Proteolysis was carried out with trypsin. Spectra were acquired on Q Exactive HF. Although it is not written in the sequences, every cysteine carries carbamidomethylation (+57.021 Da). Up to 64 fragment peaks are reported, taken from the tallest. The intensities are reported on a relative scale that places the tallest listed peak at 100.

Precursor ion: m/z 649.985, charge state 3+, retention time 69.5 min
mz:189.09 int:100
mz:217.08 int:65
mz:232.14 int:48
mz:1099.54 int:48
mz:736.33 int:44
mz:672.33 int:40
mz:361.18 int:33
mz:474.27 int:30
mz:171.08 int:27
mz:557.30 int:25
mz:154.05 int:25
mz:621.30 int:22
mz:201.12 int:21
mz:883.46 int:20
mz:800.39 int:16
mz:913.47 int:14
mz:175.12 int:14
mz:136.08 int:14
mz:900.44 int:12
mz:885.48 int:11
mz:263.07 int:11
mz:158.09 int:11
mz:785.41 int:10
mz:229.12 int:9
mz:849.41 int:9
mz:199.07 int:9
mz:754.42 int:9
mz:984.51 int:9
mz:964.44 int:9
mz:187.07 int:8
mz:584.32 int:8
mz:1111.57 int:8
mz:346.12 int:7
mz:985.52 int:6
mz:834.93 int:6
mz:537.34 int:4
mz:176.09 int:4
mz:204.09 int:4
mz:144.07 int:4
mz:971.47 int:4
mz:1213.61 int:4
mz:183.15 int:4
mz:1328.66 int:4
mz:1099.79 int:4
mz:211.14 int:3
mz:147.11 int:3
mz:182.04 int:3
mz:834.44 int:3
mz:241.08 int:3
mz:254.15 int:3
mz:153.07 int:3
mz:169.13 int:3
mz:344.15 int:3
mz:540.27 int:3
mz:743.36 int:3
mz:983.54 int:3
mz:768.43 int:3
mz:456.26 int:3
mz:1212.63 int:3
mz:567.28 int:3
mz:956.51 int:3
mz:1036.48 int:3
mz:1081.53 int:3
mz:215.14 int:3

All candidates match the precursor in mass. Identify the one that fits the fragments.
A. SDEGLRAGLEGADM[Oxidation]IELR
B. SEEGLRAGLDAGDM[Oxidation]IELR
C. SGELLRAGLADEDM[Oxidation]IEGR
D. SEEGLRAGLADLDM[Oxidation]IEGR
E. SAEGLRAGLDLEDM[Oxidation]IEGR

D, SEEGLRAGLADLDM[Oxidation]IEGR.

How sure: 99%
Explained peaks: y1 175.12, y2 232.14, y3 361.18, y4 474.27, y5 621.30, y6 736.33, y7 849.41, y8 964.44, b2 217.08, b3 346.12, b6 672.33, b7 743.36, b8 800.39, b9 913.47, b10 984.51, b11 1099.54, b12 1212.63, y1-NH3 158.09, y4-H2O 456.26, y5-CH4SO 557.30, y7-CH4SO 785.41, y8-CH4SO 900.44, y9-CH4SO 971.47, b2-H2O 199.07, b11-H2O 1081.53, a2 189.09, a9 885.48, a10 956.51, internal-EG 187.07, internal-DL-CO 201.12, internal-DL 229.12, internal-DM[Oxidation] 263.07